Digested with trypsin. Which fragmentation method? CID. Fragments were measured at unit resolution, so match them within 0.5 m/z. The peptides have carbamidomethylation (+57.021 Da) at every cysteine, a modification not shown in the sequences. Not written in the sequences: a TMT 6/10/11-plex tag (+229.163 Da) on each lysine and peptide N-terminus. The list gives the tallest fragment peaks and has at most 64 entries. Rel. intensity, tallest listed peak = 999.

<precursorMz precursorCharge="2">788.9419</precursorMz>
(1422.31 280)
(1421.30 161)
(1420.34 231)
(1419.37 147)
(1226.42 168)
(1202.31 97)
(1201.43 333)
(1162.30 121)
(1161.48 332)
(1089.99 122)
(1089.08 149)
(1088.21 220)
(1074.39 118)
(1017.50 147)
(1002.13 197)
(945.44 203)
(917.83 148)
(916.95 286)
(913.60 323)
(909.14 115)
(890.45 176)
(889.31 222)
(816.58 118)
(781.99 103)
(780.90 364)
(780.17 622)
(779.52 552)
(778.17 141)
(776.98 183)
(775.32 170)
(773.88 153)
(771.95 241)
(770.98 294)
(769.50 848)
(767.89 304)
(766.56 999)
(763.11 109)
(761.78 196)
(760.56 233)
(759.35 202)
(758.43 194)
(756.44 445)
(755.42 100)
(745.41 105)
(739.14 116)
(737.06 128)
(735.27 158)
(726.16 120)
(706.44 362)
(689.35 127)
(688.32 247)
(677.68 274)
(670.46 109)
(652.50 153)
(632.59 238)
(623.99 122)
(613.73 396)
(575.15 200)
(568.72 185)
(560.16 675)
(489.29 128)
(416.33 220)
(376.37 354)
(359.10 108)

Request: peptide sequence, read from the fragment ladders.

The precursor appears at m/z 788.9419 with charge 2+; its neutral mass is 1575.869 Da.

From a start of water plus a proton (19.018), the y ions read from the C-terminal end:
y1 376.37: +357.35 = K(+229.16)
y2 489.29: +112.92 = L/I
y3 560.16: +70.87 = A
y4 688.32: +128.16 = Q
y6 945.44: +257.12 = possibly A + W, or C(+57.02) + P, or E + Q, or R + T
y7 1074.39: +128.95 = E
y8 1161.48: +87.09 = S
Difference between MH+ and the last y ion: 415.40 = W with the terminal +229.16

b ladder as read from the N-terminus, with a proton (1.007) as the base:
b1 416.33: +415.32 = W with the terminal +229.16
b(n) 889.31: +472.98 = a gap (residues unknown)
b(n) 1017.50: +128.19 = Q
b(n) 1201.43: +183.93 = possibly A + L/I, or P + S
Gap from the last b ion to MH+ - H2O: 357.44 = K(+229.16)

Reading, N- to C-terminus: WSE[257.12 Da]QALK (unresolved stretches are given as masses). Each L may be isoleucine.

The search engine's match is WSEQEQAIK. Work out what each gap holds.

257.12: QE, 257.101 by calculation
Total: 1575.866 Da calculated, 1575.869 Da from the precursor.

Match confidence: 99%
Ion assignments:
y3: 560.16
prec-H2O^2+: 780.17
prec-NH3^2+: 780.90
y1: 376.37
b8: 1201.43
y8: 1161.48
y4: 688.32
b5: 889.31
b1: 416.33
y6: 945.44
b6: 1017.50
y2: 489.29
y4 isotope: 689.35
y8 isotope: 1162.30
y7: 1074.39
y1-NH3: 359.10
b8 isotope: 1202.31